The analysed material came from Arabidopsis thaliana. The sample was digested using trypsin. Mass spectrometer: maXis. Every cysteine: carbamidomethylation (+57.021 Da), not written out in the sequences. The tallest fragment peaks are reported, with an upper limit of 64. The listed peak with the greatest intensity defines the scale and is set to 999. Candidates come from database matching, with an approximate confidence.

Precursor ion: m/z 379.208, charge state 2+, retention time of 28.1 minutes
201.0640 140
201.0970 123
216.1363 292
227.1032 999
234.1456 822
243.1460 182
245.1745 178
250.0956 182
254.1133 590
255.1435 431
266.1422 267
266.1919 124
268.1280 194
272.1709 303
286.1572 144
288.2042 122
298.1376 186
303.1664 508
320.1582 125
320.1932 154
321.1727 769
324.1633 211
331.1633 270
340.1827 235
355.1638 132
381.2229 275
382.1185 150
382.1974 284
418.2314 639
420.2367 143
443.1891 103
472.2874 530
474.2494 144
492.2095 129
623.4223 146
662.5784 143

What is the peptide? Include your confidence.
1. PEIPSSK: 90%

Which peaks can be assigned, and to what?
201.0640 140 ?
201.0970 123 ?
216.1363 292 y2-H2O
227.1032 999 b2
234.1456 822 y2
243.1460 182 ?
245.1745 178 ?
250.0956 182 ?
254.1133 590 ?
255.1435 431 ?
266.1422 267 ?
266.1919 124 ?
268.1280 194 ?
272.1709 303 ?
286.1572 144 ?
288.2042 122 ?
298.1376 186 ?
303.1664 508 y3-H2O
320.1582 125 ?
320.1932 154 ?
321.1727 769 ?
324.1633 211 ?
331.1633 270 ?
340.1827 235 b3
355.1638 132 ?
381.2229 275 ?
382.1185 150 ?
382.1974 284 ?
418.2314 639 y4
420.2367 143 ?
443.1891 103 ?
472.2874 530 ?
474.2494 144 ?
492.2095 129 ?
623.4223 146 ?
662.5784 143 ?

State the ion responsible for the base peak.
For m/z 227.1032, the assignment is b2: the first 2 residues (PE), charge 1+.